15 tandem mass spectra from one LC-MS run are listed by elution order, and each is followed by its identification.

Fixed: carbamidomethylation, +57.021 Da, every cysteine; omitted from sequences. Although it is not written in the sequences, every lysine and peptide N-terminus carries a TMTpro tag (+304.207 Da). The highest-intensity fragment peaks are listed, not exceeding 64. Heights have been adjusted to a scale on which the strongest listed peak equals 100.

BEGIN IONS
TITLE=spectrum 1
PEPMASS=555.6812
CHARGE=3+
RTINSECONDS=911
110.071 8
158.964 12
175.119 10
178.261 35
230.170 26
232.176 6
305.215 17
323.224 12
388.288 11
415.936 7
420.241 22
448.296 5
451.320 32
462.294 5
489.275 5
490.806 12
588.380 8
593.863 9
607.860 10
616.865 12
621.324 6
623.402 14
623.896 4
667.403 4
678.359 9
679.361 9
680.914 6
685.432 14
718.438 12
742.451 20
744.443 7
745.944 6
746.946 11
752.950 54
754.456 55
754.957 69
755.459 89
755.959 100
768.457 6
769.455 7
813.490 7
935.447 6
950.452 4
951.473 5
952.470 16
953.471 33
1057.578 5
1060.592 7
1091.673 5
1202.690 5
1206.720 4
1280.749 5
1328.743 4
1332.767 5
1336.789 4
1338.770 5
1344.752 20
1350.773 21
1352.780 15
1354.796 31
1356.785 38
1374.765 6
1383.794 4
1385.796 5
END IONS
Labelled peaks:
y1 +K	451.320
y2 +H	588.380
y3 +P	685.432
y4 +G	742.451
y5 +A	813.490
y6 2+ +K	623.402
y6 3+	415.936
b1 +D	420.241
b3 2+ +KA	462.294
b4 2+ +G	490.806
b6 2+ +PH	607.860
immonium H	110.071
tag ion	305.215
Peptide call: DKAGPHK (strong)
Formula: C56[13C]21H128N14[15N]6O19; Share of listed intensity explained: 17%; Source protein: Cytochrome c oxidase subunit 5A, mitochondrial (Cox5a, P12787); Species: Mus musculus

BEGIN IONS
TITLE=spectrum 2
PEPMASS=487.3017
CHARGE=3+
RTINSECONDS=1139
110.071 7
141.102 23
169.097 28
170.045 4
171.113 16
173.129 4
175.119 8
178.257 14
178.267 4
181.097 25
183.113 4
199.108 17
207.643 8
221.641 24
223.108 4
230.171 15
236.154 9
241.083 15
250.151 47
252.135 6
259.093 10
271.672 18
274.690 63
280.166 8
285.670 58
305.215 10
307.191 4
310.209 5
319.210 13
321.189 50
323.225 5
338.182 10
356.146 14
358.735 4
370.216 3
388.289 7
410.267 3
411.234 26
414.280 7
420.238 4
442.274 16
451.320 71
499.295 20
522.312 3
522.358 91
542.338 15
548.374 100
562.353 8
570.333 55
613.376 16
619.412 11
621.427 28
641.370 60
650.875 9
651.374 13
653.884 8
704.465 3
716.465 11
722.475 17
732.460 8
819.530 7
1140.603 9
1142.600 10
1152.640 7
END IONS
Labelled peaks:
y1 +K	451.320
y2 +A	522.358
y3 +V	621.427
y4 +T	722.475
y5 +P	819.530
y5 2+	410.267
b1 +H	442.274
b1 2+	221.641
b2 +G	499.295
b2 2+	250.151
b3 +A	570.333
b3 2+	285.670
b4 +A	641.370
b4 2+	321.189
b6 2+ +PT	420.238
y4-H2O	704.465
b6-H2O 2+	411.234
a1	414.280
a3	542.338
a4	613.376
int AP-CO	141.102
int AP	169.097
int VA	171.113
int PT-H2O	181.097
int PT	199.108
immonium H	110.071
tag ion	305.215
Peptide call: HGAAPTVAK (very strong)
Formula: C53[13C]14H112N14[15N]4O17; Share of listed intensity explained: 62%; Source protein: Aldehyde dehydrogenase family 16 member A1 (Aldh16a1, Q571I9); Species: Mus musculus

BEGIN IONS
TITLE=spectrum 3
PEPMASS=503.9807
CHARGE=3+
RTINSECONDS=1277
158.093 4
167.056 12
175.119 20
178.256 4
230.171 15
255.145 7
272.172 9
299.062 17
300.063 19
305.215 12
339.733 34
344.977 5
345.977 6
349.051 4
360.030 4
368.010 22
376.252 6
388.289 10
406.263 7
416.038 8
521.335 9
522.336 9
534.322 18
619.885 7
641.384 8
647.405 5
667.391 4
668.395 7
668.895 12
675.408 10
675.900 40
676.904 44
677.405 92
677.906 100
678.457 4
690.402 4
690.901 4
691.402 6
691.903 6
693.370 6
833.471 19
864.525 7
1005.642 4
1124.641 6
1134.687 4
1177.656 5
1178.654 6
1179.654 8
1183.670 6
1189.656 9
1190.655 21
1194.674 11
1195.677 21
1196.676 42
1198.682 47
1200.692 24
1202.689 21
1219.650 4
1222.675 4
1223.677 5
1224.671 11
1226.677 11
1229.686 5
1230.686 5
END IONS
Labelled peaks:
y1 +R	175.119
y2 +P	272.172
y6	1005.642
y7 +E	1134.687
b1 +A	376.252
b4 +EST	693.370
b6 2+ +IK	619.885
y1-NH3	158.093
y2-NH3	255.145
tag ion	305.215
Peptide call: AESTIKPR (strong)
Formula: C54[13C]14H118N14[15N]4O19; Share of listed intensity explained: 8%; Source protein: MICOS complex subunit Mic25 (Chchd6, Q91VN4); Species: Mus musculus
Apparently also in the isolation window: TQIADAKR/3 at m/z 504.31, with b2 534.322, b3 647.405, y3 678.457, b5 833.471, y5 864.525

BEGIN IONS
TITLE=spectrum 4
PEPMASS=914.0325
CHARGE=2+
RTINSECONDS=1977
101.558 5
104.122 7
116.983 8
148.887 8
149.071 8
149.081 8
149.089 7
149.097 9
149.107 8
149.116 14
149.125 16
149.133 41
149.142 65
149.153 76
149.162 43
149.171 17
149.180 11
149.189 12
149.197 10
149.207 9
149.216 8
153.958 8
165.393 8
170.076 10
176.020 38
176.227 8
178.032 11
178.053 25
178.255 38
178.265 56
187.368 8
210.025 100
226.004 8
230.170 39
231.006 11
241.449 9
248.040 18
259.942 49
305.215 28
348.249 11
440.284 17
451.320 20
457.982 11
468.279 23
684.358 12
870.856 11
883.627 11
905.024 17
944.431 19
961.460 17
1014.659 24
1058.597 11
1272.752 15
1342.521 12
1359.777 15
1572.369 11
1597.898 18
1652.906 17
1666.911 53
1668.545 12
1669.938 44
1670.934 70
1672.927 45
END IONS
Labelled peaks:
y1 +K	451.320
y2 +K	883.627
y3 +M	1014.659
y5 +EE	1272.752
y6 +S	1359.777
b1 +Y	468.279
b3 +SE	684.358
b5 +EM	944.431
a1	440.284
parent-H2O 2+	905.024
tag ion	305.215
Peptide call: YSEEMKK (strong)
Formula: C63[13C]21H138N12[15N]6O23S; Share of listed intensity explained: 15%; Source protein: Transcriptional activator protein Pur-alpha (Pura, P42669); Species: Mus musculus

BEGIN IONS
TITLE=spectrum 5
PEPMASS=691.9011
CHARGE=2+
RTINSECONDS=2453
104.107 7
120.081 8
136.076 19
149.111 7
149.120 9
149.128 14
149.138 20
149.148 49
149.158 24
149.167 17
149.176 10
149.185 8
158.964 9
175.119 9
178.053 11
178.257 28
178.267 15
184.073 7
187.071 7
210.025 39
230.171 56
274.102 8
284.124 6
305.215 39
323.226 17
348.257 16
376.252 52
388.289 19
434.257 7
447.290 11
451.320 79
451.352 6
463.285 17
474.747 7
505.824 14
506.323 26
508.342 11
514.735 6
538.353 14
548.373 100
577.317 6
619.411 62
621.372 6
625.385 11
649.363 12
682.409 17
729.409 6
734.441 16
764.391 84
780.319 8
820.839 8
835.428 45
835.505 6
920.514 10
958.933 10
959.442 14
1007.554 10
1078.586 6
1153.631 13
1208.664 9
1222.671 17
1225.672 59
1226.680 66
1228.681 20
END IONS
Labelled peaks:
y1 +K	451.320
y2 +P	548.373
y3 +A	619.411
y4 +D	734.441
y5 +W	920.514
y6 +S	1007.554
b1 +A	376.252
b2 +S	463.285
b3 +W	649.363
b4 +D	764.391
b5 +A	835.428
a1	348.257
a3	621.372
int DAP	284.124
tag ion	305.215
Peptide call: ASWDAPK (very strong)
Formula: C51[13C]14H101N11[15N]4O17; Share of listed intensity explained: 41%

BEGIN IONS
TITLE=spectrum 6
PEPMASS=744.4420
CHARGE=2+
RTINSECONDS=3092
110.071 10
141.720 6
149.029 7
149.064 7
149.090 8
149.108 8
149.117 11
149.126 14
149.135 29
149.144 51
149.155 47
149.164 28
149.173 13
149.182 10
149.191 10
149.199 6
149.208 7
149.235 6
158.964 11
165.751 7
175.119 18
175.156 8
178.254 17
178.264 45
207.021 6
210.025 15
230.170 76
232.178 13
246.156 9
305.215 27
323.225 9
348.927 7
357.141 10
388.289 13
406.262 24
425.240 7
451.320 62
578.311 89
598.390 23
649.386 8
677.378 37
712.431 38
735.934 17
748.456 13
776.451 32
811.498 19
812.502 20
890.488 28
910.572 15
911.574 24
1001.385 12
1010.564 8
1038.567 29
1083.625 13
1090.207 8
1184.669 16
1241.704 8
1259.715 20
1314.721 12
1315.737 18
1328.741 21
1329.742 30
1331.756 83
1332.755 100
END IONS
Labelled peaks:
y1 +K	451.320
y2 +F	598.390
y3 +N	712.431
y4 +V	811.498
y5 +V	910.572
b1 +T	406.262
b3 +GD	578.311
b4 +V	677.378
b5 +V	776.451
b6 +N	890.488
a4	649.386
a5	748.456
parent-NH3 2+	735.934
tag ion	305.215
y4 13C	812.502
Peptide call: TGDVVNFK (very strong)
Formula: C55[13C]14H112N12[15N]4O19; Share of listed intensity explained: 32%; Source protein: Integrin alpha-1 (Itga1, Q3V3R4); Species: Mus musculus

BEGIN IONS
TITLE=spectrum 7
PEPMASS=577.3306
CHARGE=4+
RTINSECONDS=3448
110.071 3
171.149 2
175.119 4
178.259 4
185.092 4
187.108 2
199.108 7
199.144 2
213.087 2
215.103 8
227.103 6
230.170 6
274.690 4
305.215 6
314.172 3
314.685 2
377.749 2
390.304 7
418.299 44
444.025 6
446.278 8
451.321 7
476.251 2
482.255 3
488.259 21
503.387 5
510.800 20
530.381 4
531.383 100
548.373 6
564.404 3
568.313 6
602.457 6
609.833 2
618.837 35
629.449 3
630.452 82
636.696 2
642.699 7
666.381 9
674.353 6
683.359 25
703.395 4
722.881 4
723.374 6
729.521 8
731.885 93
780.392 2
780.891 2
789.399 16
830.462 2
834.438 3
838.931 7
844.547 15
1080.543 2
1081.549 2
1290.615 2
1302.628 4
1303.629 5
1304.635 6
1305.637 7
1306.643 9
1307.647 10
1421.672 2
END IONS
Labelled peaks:
y1 +R	175.119
y3 2+ +FK	377.749
y4 2+ +H	446.278
y5 2+ +E	510.800
y6 2+ +D	568.313
y7 2+ +T	618.837
y8 2+ +E	683.359
y9 2+ +P	731.885
y9 3+	488.259
y10 2+ +D	789.399
y11 2+ +V	838.931
b1 +L	418.299
b2 +L	531.383
b3 +V	630.452
b4 +V	729.521
b5 +D	844.547
y7-H2O 2+	609.833
y8-H2O 2+	674.353
y9-H2O 2+	722.881
y9-NH3 2+	723.374
y10-H2O 2+	780.392
y10-NH3 2+	780.891
a1	390.304
a2	503.387
a3	602.457
int VV-CO	171.149
int DP-CO	185.092
int VD-CO	187.108
int PE-CO	199.108
int VV	199.144
int DP	213.087
int VD	215.103
int PE	227.103
int VVD	314.172
immonium H	110.071
tag ion	305.215
Peptide call: LLVVDPETDEHFKR (very strong)
Formula: C92[13C]14H170N22[15N]4O30; Share of listed intensity explained: 82%; Source protein: Na(+)/H(+) exchange regulatory cofactor NHE-RF2 (Nherf2, Q9JHL1); Species: Mus musculus

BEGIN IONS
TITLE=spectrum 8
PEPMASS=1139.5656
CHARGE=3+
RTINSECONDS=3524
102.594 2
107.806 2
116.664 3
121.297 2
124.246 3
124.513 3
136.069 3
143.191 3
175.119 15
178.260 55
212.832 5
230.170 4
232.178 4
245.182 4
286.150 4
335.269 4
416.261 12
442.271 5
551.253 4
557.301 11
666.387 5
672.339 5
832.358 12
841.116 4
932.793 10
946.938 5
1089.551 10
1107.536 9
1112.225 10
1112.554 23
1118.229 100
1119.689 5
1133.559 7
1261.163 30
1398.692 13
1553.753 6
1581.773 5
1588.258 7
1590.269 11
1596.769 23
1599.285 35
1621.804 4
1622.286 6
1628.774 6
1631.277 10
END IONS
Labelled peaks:
y1 +R	175.119
y3 +LQ	416.261
y7	1119.689
b1 +H	442.271
b2 +D	557.301
b4 +CD	832.358
b8 2+	672.339
b12 2+	946.938
b21 2+	1621.804
y2-NH3	286.150
parent-CH4SO 3+	1118.229
parent-H2O 3+	1133.559
Peptide call: HDCDLLREQYEEEM(+15.99)EAKAELQR (strong)
Formula: C131[13C]14H232N36[15N]4O50S2; Share of listed intensity explained: 36%; Source protein: Myosin-6 (Myh6, Q02566); Species: Mus musculus

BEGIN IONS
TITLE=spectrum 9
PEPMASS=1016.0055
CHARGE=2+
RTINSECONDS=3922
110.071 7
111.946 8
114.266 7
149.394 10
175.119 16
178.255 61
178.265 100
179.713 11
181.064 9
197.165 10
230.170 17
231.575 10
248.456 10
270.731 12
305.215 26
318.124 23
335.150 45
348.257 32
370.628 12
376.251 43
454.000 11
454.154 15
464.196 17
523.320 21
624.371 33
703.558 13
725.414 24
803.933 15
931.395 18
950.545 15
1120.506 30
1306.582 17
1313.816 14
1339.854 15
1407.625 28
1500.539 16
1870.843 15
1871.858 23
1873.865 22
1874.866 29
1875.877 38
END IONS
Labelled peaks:
y1 +R	175.119
y2 +C	335.150
y3 +E	464.196
y10	1120.506
y11 +W	1306.582
y12 +T	1407.625
b1 +A	376.251
b2 +F	523.320
b3 +T	624.371
b4 +T	725.414
y2-NH3	318.124
y8-NH3	931.395
a1	348.257
tag ion	305.215
Peptide call: AFTTWTANAGIEECR (very strong)
Formula: C82[13C]7H136N22[15N]2O28S; Share of listed intensity explained: 41%

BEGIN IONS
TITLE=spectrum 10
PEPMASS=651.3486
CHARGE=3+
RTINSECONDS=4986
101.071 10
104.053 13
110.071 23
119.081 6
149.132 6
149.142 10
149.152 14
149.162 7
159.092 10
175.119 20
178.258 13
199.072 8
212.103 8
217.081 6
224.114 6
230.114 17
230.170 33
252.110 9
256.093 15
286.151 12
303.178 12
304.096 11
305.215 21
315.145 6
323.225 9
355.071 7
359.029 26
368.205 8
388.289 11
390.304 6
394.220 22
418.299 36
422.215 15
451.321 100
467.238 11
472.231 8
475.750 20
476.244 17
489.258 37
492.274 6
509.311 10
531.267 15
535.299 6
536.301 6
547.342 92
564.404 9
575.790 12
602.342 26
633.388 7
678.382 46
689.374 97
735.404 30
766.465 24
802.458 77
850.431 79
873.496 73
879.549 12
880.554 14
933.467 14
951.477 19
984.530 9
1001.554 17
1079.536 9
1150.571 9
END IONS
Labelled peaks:
y1 +R	175.119
y2 +Q	303.178
y3 +W	489.258
y4 +L	602.342
y5 +S	689.374
y6 +L	802.458
y7 +A	873.496
y8 +Q	1001.554
b1 +L	418.299
b2 +E	547.342
b3 +M	678.382
b4 +G	735.404
b5 +D	850.431
b6 +T	951.477
b7 +Q	1079.536
b8 +A	1150.571
y2-NH3	286.151
y3-NH3	472.231
y8-NH3	984.530
y8-H2O 2+	492.274
b6-H2O	933.467
a1	390.304
int DT-H2O	199.072
int TQ-H2O	212.103
int DT	217.081
int TQ	230.114
int MGD	304.096
int WQ	315.145
immonium Q	101.071
immonium M	104.053
immonium W	159.092
tag ion	305.215
Peptide call: LEMGDTQALSLWQR (very strong)
Formula: C79[13C]7H139N21[15N]2O26S; Share of listed intensity explained: 63%; Source protein: Probable arginine--tRNA ligase, mitochondrial (Rars2, Q3U186); Species: Mus musculus

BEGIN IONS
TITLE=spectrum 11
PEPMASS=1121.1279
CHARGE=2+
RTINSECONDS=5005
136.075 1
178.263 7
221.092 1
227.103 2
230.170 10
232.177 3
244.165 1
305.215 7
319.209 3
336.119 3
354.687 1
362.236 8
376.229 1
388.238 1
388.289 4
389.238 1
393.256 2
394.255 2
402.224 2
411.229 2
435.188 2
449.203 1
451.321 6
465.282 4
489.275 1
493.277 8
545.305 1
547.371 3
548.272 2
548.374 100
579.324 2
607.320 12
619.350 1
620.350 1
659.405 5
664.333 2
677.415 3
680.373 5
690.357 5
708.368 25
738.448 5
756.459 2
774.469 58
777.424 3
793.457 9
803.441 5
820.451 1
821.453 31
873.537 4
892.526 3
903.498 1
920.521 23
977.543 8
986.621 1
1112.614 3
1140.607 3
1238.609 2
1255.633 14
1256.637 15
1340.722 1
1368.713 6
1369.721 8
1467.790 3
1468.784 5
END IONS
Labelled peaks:
y1 +K	451.321
y2 +P	548.374
y3 +E	677.415
y4 +P	774.469
y5 +V	873.537
y6 +L	986.621
b1 +G	362.236
b2 +M	493.277
b3 +N	607.320
b4 +T	708.368
b5 +L	821.453
b6 +V	920.521
b7 +G	977.543
b8 +Y	1140.607
b9 +D	1255.633
b10 +L	1368.713
b11 +V	1467.790
y3-H2O	659.405
y4-H2O	756.459
b4-H2O	690.357
b5-H2O	803.441
b6-NH3	903.498
b9-NH3	1238.609
a2	465.282
a3	579.324
a4	680.373
a5	793.457
a6	892.526
a10	1340.722
parent-NH3 2+	1112.614
int GY	221.092
int PE	227.103
int GYD	336.119
int VGYD	435.188
int GYDL	449.203
immonium Y	136.075
tag ion	305.215
b9 13C	1256.637
b10 13C	1369.721
b11 13C	1468.784
Peptide call: GMNTLVGYDLVPEPK (very strong)
Formula: C89[13C]14H167N19[15N]4O29S; Share of listed intensity explained: 87%; Source protein: Cytochrome c oxidase subunit 5A, mitochondrial (Cox5a, P12787); Species: Mus musculus

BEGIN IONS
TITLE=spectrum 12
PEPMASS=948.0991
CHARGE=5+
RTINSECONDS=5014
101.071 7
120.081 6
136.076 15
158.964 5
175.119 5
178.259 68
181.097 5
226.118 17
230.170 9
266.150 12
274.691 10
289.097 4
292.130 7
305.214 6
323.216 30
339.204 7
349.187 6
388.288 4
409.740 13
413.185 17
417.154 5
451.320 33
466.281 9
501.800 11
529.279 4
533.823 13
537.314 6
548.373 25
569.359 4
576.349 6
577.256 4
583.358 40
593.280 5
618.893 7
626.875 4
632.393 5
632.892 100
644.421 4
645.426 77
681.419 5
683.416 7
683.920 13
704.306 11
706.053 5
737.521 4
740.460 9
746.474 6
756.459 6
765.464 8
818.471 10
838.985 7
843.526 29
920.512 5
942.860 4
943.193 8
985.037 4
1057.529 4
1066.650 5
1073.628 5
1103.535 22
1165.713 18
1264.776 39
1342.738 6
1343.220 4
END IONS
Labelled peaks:
y1 +K	451.320
y2 +P	548.373
y2 2+	274.691
y3 +P	645.426
y3 2+	323.216
y4 +T	746.474
y5 +P	843.526
b1 +K	737.521
b4 2+ +AEE	533.823
b5 +V	1165.713
b5 2+	583.358
b6 +V	1264.776
b6 2+	632.892
b7 2+ +P	681.419
b9 2+ +PA	765.464
b10 2+ +M(+15.99)	838.985
b11 2+ +Y	920.512
b9-H2O 2+	756.459
int PQ	226.118
int PPA	266.150
int CQ	289.097
int YQ	292.130
int PQL	339.204
int PPAM(+15.99)	413.185
int CQQ	417.154
int PPAM(+15.99)YQ	704.306
immonium Q	101.071
immonium F	120.081
immonium Y	136.076
tag ion	305.214
Peptide call: KAEEVVPPAM(+15.99)YQFSQYVCQQTGLEM(+15.99)PQLPTPPK (strong)
Formula: C194[13C]21H338N44[15N]6O62S3; Share of listed intensity explained: 66%; Source protein: MICOS complex subunit MIC13 (Micos13, Q8R404); Species: Mus musculus

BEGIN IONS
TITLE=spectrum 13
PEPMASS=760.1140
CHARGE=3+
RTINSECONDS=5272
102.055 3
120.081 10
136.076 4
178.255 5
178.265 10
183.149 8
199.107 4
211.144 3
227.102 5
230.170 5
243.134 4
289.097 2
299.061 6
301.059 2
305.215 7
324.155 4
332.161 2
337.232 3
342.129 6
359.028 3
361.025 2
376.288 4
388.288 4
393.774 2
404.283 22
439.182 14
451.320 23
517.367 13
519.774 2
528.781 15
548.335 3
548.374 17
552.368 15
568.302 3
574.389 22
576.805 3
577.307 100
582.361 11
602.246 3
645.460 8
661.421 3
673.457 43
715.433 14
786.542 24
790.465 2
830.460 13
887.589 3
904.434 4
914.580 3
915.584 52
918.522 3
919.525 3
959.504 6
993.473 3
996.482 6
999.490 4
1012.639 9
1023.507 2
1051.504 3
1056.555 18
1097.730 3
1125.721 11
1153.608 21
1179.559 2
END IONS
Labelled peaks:
y1 +K	451.320
y2 +T	552.368
y3 +Y	715.433
y4 +D	830.460
y5 +E	959.504
y6 +P	1056.555
y6 2+	528.781
y7 +P	1153.608
y7 2+	577.307
b1 +V	404.283
b2 +I	517.367
b3 +G	574.389
b4 +V	673.457
b5 +L	786.542
b6 +E	915.584
b7 +P	1012.639
b8 +L	1125.721
y6-H2O 2+	519.774
y7-H2O 2+	568.302
a1	376.288
a4	645.460
a6	887.589
a8	1097.730
int PL-CO	183.149
int EP-CO	199.107
int PL	211.144
int EP	227.102
int LE	243.134
int PPE	324.155
int PED	342.129
int PPED	439.182
int PPEDY	602.246
immonium E	102.055
immonium Y	136.076
tag ion	305.215
Peptide call: VIGVLEPLPPEDYTK (very strong)
Formula: C94[13C]14H174N18[15N]4O30; Share of listed intensity explained: 80%; Source protein: Elongation factor G, mitochondrial (Gfm1, Q8K0D5); Species: Mus musculus

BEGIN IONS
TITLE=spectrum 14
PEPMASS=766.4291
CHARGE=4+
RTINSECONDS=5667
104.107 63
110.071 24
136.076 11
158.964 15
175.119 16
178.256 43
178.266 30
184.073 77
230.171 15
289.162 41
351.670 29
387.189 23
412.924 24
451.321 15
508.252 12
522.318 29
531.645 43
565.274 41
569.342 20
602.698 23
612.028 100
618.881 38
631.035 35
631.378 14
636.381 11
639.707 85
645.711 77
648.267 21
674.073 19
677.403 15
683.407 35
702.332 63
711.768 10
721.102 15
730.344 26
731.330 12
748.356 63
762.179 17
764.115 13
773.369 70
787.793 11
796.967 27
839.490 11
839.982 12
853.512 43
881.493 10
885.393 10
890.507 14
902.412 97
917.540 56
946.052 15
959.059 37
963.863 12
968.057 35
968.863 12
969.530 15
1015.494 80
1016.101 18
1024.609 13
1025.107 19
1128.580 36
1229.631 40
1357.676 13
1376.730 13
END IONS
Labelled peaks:
y1 +R	175.119
y2 +N	289.162
y4 +FE	565.274
y5 +H	702.332
y5 2+	351.670
y6 +A	773.369
y6 2+	387.189
y7 +E	902.412
y8 +I	1015.494
y8 2+	508.252
y9 +L	1128.580
y10 +T	1229.631
y11 +Q	1357.676
b5 2+	618.881
b5 3+	412.924
b8 2+ +LNE	796.967
b8 3+	531.645
b9 2+ +L	853.512
b9 3+	569.342
b10 2+ +Q	917.540
b10 3+	612.028
b11 2+ +T	968.057
b11 3+	645.711
b12 2+ +L	1024.609
b12 3+	683.407
b13 3+ +I	721.102
b14 3+ +E	764.115
b15 3+ +A	787.793
y7-NH3	885.393
b11-H2O 2+	959.059
b12-NH3 2+	1016.101
parent-NH3 4+	762.179
immonium H	110.071
b12 2+ 13C	1025.107
Peptide call: RVEKDLNELQTLIEAHFENR (very strong)
Formula: C122[13C]14H222N34[15N]4O41; Share of listed intensity explained: 62%; Source protein: Troponin T, cardiac muscle (Tnnt2, P50752); Species: Mus musculus

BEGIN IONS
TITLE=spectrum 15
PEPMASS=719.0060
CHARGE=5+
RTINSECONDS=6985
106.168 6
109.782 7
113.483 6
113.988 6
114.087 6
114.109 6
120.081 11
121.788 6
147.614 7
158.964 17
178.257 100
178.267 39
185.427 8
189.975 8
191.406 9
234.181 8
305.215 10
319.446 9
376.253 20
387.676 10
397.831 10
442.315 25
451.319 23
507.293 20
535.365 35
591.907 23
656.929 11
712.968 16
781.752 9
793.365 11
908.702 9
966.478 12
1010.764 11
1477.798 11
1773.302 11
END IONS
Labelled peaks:
y1 +K	451.319
y2 2+ +K	442.315
y4 2+ +SV	535.365
y5 2+ +L	591.907
y7 2+ +LE	712.968
b1 +A	376.253
b2 +M	507.293
immonium F	120.081
tag ion	305.215
Peptide call: AMSQDGASQFQEVILQELELSVKK (strong)
Formula: C140[13C]21H267N33[15N]6O49S; Share of listed intensity explained: 34%; Source protein: UTP--glucose-1-phosphate uridylyltransferase (Ugp2, Q91ZJ5); Species: Mus musculus

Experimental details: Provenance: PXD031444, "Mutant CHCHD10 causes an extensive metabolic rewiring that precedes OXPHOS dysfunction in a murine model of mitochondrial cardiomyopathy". Derived from Mus musculus. Proteolysis: trypsin. The measurements used Orbitrap Fusion Lumos as the mass spectrometer and HCD for fragmentation.